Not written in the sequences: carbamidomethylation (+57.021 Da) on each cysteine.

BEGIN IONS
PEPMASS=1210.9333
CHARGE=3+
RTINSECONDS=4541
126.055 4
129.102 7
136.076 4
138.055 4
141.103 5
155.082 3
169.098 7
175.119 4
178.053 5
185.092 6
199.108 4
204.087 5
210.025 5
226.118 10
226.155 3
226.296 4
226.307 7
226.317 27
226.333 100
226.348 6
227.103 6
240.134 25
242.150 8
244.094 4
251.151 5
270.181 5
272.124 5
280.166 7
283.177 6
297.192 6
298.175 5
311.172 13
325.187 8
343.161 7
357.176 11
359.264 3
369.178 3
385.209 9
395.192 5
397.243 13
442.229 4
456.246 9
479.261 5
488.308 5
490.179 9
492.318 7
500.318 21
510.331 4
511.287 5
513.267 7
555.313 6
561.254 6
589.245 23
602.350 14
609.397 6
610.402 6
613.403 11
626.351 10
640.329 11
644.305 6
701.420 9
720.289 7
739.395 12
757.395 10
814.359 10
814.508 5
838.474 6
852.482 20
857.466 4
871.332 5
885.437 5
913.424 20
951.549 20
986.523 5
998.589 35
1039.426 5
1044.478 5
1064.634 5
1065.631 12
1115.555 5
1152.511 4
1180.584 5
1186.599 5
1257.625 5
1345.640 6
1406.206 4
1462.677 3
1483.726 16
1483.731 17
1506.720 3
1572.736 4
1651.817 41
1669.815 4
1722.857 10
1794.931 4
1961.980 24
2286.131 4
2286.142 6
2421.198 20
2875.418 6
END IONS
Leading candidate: IQDVGLMPM[+15.9949]GGMVPGAVPAAAPAPEAAEEEDLPKQK 0.50; or IQDVGLMPMGGM[+15.9949]VPGAVPAAAPAPEAAEEEDLPKQK 0.45
The peaks do not settle the modification site.
Protein: Large ribosomal subunit protein bL12m (Mrpl12, D3ZXF9)
Protein's organism: Rattus norvegicus
Labelled peaks (first sequence): 129.102 = y1-H2O+ | 226.118 = int PGA | 240.134 = int PAA | 242.150 = b2+ | 270.181 = int VGL | 272.124 = int DVG | 311.172 = int PAAA | 325.187 = int VPGA | 343.161 = int QDV | 357.176 = b3+ | 369.178 = int APEA | 385.209 = int DVGL | 395.192 = int PAPE | 456.246 = b4+ | 479.261 = int PAAAPA | 490.179 = int PM[+15.9949]GGM | 500.318 = y4+ | 513.267 = b5+ | 589.245 = int PM[+15.9949]GGMV | 613.403 = y5+ | 626.351 = b6+ | 757.395 = b7+ | 857.466 = y7+ | 986.523 = y8+ | 1115.555 = y9+ | 1186.599 = y10+ | 1257.625 = y11+ | 1345.640 = b13+ | 1483.726 = y13+ | 1651.817 = y15+ | 1669.815 = b17+ | 1722.857 = y16+ | 1961.980 = y19+ | 2286.142 = y23+

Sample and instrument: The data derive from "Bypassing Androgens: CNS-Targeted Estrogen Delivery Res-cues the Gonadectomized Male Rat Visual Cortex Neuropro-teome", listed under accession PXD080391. The sample originates from Rattus norvegicus. Sample conditions: strain: Brown Norway; material: visual cortex. Digestion enzyme: trypsin. Measurements were performed with Orbitrap Exploris 480 as the instrument.